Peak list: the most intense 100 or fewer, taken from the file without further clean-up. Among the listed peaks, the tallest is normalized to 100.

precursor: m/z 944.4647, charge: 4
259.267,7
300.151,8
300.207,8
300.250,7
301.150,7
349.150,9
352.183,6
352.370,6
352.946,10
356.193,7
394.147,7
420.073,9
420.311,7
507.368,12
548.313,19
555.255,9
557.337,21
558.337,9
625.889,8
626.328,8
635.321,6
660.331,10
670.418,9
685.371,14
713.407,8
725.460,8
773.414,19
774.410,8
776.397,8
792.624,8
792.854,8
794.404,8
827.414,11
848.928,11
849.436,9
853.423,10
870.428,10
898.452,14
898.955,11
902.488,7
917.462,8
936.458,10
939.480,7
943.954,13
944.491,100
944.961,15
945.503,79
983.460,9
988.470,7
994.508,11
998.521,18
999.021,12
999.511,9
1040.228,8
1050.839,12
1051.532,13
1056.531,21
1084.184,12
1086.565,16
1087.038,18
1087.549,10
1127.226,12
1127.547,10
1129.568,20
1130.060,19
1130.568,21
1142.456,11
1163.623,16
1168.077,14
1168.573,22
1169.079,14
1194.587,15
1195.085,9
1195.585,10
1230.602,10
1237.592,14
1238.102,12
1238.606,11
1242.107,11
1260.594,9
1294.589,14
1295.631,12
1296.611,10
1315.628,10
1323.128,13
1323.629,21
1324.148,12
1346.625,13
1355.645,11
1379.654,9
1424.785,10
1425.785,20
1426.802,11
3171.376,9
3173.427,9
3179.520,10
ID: VQQEGQTVM(+15.99)LGNSEFDSLVDLISYYEKHPLYR, 90%
Molecular formula: C168H256N42O55S
Precursor error: +1.3 ppm
Matched intensity: 21%
Bond coverage: 11 of 31
Neutral mass: 3773.830 Da
Order not shown by the fragments: V1-Q3, E4-V8, M9-L10, G11-N12, S13-E14, F15-D16, S17-L18, D20-I22, S23-K27, P29-R32
Explained peaks: b3 356.193 | y4 548.313 | y5 685.371 | y13++ 848.928 | y13++ 13C 849.436 | b8 870.428 | y14++ 898.452 | y14++ 13C 898.955 | y16++ 998.521 | y16++ 13C 999.021 | y18++ 1129.568 | y18++ 13C 1130.060 | y18++ 13C2 1130.568 | y20++ 1237.592 | y20++ 13C 1238.102 | y20++ 13C2 1238.606 | y22++ 1323.128 | y22++ 13C 1323.629 | y10 1355.645

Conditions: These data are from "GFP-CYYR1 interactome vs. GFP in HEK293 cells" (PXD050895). Source species: Homo sapiens. Experimental condition: strain: HEK293; material: cell lysate; extract: GFP-Trap affinity pull-down. Proteins were proteolysed with trypsin. Instrument = Q Exactive HF-X; fragmentation = HCD.